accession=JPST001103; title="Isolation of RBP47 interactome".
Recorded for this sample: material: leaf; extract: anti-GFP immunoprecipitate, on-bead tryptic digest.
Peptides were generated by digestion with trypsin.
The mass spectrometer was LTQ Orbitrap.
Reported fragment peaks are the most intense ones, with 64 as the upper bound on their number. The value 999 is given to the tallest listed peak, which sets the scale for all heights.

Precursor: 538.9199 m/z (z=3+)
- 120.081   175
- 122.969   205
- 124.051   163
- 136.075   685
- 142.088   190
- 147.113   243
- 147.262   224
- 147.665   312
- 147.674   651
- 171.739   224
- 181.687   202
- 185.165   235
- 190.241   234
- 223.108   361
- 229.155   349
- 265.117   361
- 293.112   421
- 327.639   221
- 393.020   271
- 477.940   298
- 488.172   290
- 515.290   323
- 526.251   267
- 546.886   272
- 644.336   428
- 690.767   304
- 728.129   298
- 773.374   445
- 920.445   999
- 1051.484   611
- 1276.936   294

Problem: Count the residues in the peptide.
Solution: 13 residues in total.

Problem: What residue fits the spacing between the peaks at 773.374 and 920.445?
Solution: Difference 147.071, in line with phenylalanine (F) (residue mass 147.068).

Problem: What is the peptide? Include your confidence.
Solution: ASYELMFEEDRPK
Estimated confidence: 99%

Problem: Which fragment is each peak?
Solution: 120.081 is F immonium, 136.075 is Y immonium, 147.113 is y1, 515.290 is y4, 526.251 is y8++, 644.336 is y5, 773.374 is y6, 920.445 is y7, 1051.484 is y8